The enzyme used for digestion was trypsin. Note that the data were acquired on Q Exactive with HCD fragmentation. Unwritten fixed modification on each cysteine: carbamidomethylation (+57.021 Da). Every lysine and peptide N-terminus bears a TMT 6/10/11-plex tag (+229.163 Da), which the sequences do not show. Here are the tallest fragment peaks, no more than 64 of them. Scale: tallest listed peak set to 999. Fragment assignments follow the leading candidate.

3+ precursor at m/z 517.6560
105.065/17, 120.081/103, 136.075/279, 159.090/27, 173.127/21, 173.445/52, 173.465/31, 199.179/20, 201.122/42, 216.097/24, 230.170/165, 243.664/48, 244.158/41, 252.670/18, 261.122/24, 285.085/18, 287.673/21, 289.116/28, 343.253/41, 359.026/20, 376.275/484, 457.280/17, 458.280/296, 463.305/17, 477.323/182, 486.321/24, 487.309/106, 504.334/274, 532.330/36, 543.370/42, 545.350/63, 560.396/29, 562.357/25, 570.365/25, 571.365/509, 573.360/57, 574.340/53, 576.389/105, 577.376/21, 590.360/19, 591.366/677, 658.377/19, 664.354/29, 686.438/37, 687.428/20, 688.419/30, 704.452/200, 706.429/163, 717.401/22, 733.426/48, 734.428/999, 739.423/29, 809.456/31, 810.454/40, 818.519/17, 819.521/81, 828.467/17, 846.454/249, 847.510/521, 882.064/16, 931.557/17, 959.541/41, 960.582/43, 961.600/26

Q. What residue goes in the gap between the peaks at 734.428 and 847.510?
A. The two peaks differ by 113.082; this matches leucine or isoleucine (L/I), residue mass 113.084.

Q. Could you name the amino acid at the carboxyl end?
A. Residue: lysine (K).

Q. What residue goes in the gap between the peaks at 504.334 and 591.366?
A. The distance between the peaks is 87.032, which fits the residue mass of serine (S), 87.032.

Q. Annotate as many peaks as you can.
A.
  376.275 y1
  504.334 y2
  252.670 y2^2
  591.366 y3
  704.452 y4
  343.253 b1
  458.280 b2
  571.365 b3
  734.428 b4
  847.510 b5
  486.321 y2-18
  487.309 y2-17
  244.158 y2-17^2
  573.360 y3-18
  574.340 y3-17
  287.673 y3-17^2
  686.438 y4-18
  687.428 y4-17
  543.370 a3
  706.429 a4
  819.521 a5
  173.127 int LS-28
  201.122 int LS
  216.097 int SQ
  136.075 imm. Y
  230.170 intact tag

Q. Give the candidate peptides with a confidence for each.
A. {"LDLYLLSQK": 0.99}

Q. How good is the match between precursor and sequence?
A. The deviation from the calculated m/z of 517.6568 is -1.5 ppm.

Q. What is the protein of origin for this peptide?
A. Dihydrolipoyllysine-residue acetyltransferase component 4 of pyruvate dehydrogenase complex, chloroplastic (LTA2, Q9SQI8), residues 366 to 374 (other genes whose proteins hold it: 2).

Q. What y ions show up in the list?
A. y1, y2, y3 and y4.